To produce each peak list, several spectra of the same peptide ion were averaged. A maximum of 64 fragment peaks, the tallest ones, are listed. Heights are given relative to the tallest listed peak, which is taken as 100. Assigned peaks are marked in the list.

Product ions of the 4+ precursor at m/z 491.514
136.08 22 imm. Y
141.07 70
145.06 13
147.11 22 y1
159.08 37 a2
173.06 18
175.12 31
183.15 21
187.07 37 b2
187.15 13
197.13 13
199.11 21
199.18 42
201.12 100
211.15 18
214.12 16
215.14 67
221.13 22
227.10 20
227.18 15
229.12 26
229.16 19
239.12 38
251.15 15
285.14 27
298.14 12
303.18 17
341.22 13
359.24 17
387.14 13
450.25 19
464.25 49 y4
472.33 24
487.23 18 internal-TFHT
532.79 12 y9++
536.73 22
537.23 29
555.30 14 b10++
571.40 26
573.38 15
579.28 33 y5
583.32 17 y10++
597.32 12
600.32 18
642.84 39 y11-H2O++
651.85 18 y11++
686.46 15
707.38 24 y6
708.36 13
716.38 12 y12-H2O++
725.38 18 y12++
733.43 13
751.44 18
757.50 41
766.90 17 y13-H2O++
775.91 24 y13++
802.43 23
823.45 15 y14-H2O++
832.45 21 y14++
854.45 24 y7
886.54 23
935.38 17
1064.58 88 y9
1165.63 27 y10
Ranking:
1. ADILTFHTPLFKDGPYK	0.99
Modifications: none
Matched intensity: 37%
Bond coverage: 12 of 16

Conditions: The sample is from Escherichia coli. Acquired with HCD fragmentation.